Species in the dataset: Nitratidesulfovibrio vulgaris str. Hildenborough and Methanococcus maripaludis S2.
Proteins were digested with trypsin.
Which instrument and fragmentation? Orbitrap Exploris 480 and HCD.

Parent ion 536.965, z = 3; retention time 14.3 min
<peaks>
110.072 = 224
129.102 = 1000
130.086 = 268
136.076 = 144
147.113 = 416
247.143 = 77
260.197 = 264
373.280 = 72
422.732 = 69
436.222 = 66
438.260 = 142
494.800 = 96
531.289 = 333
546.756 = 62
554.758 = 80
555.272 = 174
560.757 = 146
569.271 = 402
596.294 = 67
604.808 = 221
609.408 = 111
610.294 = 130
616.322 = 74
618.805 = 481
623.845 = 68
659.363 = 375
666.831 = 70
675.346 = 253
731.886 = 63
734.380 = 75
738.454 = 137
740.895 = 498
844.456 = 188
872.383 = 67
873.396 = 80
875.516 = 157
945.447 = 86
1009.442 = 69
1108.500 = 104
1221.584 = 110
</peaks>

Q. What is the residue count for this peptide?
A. A total of 13 residues.

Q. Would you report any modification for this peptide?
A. None to report.

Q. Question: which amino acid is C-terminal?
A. Residue: lysine (K).

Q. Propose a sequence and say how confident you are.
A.
  KYAEEIHEHVIIK	99%

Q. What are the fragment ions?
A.
m/z 110.072: immonium H
m/z 129.102: y1-H2O
m/z 130.086: y1-NH3
m/z 136.076: immonium Y
m/z 147.113: y1
m/z 260.197: y2
m/z 373.280: y3
m/z 436.222: b7^2+
m/z 438.260: y7^2+
m/z 494.800: y8^2+
m/z 531.289: precursor-NH3^3+
m/z 560.757: b9-NH3^2+
m/z 569.271: b9^2+
m/z 609.408: y5
m/z 610.294: b10-NH3^2+
m/z 618.805: b10^2+
m/z 623.845: y10^2+
m/z 659.363: y11^2+
m/z 666.831: b11-NH3^2+
m/z 675.346: b11^2+
m/z 731.886: b12^2+
m/z 734.380: b6
m/z 738.454: y6
m/z 740.895: y12^2+
m/z 875.516: y7

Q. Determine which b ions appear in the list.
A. b6, b7, b9, b10, b11 and b12.

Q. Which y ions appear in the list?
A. y1, y2, y3, y5, y6, y7, y8, y10, y11 and y12.